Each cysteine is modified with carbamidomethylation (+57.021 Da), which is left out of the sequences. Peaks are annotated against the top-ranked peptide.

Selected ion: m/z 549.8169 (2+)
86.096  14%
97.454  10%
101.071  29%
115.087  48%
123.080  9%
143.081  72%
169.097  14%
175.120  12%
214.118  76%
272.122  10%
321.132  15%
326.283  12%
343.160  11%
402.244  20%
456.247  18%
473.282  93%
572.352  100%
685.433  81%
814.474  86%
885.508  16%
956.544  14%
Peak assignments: 175.12 -> y1 +R | 402.24 -> y4 +AVG | 473.28 -> y5 +A | 572.35 -> y6 +V | 685.43 -> y7 +L | 814.47 -> y8 +E | 885.51 -> y9 +A | 956.54 -> y10 +A | 143.08 -> b2 +AA | 214.12 -> b3 +A | 115.09 -> a2 | 272.12 -> internal AAE | 343.16 -> internal AAAE | 86.10 -> immonium L/I
Peptide call: AAAAELVAAVGR (99%)
Mods: none
Precursor error: -0.1 ppm
Share of listed intensity explained: 86%
Bond coverage: 8 of 11
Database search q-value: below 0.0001
Source protein: cysteine--tRNA ligase (CHLRE_03g169850v5, A0A2K3DWZ7)
Location: 627-638
Order not shown by the fragments: A9-G11

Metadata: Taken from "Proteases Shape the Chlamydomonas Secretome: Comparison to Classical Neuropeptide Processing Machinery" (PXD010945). Sample: Chlamydomonas reinhardtii. Peptides were produced with trypsin as the protease. Acquisition instrument: Orbitrap Fusion.